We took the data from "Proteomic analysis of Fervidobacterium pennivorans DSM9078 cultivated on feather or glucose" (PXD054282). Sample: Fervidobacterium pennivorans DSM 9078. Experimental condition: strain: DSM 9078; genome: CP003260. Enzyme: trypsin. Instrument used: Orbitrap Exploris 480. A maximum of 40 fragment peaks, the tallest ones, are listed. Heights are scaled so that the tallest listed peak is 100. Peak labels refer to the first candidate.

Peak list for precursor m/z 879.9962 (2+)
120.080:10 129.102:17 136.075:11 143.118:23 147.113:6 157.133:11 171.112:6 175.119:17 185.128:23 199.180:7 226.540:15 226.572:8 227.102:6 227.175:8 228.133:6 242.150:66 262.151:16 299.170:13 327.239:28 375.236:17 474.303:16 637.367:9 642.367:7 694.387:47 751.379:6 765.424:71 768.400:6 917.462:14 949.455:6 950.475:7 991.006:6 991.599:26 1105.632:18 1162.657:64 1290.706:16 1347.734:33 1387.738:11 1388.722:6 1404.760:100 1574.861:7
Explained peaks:
175.119	y1 +R
262.151	y2 +S
375.236	y3 +L
474.303	y4 +V
637.367	y5 +Y
694.387	y6 +G
765.424	y7 +A
991.599	y9 +LL
1105.632	y10 +N
1162.657	y11 +G
1290.706	y12 +Q
1347.734	y13 +G
1404.760	y14 +G
1574.861	y16 +GI
185.128	b2 +IA
242.150	b3 +G
768.400	b9
1387.738	y14-NH3
751.379	b9-NH3
157.133	a2
143.118	GI-CO internal
171.112	GI internal
199.180	LL-CO internal
227.175	LL internal
228.133	NL internal
299.170	AGIG internal
136.075	imm. Y
Possible peptides:
* IAGIGGQGNLLAGYVLSR	99%
Modified residues: none | Chemical formula: C78H131N23O23 | Precursor mass error: -0.6 ppm | Share of listed intensity explained: 83% | Cleavages seen: 15 of 17 | Organism: Fervidobacterium pennivorans | Neutral mass: 1757.978 Da